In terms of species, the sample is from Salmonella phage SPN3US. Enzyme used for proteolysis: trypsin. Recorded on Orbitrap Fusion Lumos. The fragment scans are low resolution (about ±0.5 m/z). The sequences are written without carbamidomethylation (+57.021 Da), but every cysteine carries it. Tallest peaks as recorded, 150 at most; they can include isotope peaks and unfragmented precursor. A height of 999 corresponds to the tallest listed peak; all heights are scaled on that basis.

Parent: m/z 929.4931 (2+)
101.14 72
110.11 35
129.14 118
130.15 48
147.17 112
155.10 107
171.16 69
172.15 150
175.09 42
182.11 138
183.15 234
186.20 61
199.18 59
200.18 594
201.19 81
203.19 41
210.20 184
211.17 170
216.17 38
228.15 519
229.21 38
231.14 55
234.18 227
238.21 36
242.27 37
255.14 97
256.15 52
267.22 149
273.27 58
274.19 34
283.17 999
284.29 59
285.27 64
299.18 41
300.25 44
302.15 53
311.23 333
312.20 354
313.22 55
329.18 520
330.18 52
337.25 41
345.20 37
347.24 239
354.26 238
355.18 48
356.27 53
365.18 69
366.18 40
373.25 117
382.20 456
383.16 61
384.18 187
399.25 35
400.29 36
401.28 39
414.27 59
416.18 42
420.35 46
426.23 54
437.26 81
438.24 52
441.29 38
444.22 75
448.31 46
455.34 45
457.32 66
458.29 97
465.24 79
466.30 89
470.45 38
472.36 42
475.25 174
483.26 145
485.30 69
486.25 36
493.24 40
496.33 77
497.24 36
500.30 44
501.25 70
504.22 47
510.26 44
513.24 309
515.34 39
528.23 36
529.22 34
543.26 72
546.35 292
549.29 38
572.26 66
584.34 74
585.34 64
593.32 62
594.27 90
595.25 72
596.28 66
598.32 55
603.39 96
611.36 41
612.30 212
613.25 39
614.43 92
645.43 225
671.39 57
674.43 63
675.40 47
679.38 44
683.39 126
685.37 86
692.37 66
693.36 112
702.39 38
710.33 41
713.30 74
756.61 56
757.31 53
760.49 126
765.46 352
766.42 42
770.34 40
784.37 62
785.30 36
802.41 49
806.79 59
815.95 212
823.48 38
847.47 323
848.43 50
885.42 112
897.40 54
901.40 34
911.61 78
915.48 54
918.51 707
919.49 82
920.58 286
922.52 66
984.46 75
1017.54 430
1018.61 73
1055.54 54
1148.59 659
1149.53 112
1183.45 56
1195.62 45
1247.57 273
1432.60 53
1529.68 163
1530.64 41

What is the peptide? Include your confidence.
#1 QVTPGQVMVASDVAQLSK 0.99

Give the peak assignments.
{"147.17": "y1", "234.18": "y2", "347.24": "y3", "475.25": "y4", "546.35": "y5", "645.43": "y6", "760.49": "y7", "847.47": "y8", "918.51": "y9", "1017.54": "y10", "1148.59": "y11", "1247.57": "y12", "1529.68": "y15", "765.46": "y15++", "815.95": "y16++", "228.15": "b2", "329.18": "b3", "426.23": "b4", "483.26": "b5", "611.36": "b6", "710.33": "b7", "129.14": "y1-H2O", "216.17": "y2-H2O", "457.32": "y4-H2O", "458.29": "y4-NH3", "210.20": "b2-H2O", "311.23": "b3-H2O", "312.20": "b3-NH3", "465.24": "b5-H2O", "466.30": "b5-NH3", "593.32": "b6-H2O", "594.27": "b6-NH3", "692.37": "b7-H2O", "693.36": "b7-NH3", "823.48": "b8-H2O", "922.52": "b9-H2O", "1195.62": "b12-H2O", "101.14": "a1", "200.18": "a2", "455.34": "a5", "920.58": "parent-H2O++", "848.43": "y8 isotope", "919.49": "y9 isotope", "1018.61": "y10 isotope", "1149.53": "y11 isotope", "1530.64": "y15 isotope"}